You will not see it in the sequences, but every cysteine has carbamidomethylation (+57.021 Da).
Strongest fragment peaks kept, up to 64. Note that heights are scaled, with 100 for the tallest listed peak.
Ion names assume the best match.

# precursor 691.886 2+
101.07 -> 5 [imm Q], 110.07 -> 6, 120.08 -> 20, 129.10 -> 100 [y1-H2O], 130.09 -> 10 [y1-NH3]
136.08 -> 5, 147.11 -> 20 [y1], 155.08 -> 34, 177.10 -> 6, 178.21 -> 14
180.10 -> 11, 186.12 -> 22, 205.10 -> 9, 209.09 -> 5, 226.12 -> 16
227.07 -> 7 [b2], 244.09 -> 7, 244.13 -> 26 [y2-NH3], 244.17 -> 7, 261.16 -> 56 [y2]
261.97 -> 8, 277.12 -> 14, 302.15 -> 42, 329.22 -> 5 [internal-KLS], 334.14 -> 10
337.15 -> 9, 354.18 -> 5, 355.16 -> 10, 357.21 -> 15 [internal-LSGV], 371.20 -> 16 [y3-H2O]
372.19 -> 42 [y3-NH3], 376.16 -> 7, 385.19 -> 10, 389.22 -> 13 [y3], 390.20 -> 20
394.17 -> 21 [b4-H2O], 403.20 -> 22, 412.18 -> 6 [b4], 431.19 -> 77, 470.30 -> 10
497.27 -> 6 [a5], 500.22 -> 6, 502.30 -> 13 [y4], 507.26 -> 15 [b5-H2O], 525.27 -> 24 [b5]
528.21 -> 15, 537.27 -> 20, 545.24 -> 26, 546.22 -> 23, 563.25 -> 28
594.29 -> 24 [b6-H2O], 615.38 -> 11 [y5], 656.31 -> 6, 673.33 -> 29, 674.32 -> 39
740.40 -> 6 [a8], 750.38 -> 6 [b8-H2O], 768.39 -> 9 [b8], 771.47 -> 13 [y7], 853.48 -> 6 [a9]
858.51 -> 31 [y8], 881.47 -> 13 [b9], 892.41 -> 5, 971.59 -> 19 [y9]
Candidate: (-18.01)-EN(+0.98)GKLSGVLIQNK
Confidence: 0.99
PTMs: cyclisation to pyroglutamate on the N-terminus and deamidation on N2 | Molecular formula: C60H103N17O20 | Bonds covered: 9 of 12 | Measured neutral mass: 1381.757 Da | Order taken from the database: E1-N2, G3-K4, G7-V8

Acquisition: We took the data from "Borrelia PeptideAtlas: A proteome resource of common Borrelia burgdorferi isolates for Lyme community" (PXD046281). Source organism: Borreliella burgdorferi. Sample details: run type: fraction series; strain: B31-5A4; extract: total proteome, high pH reversed-phase fractionation; fraction: fraction 8.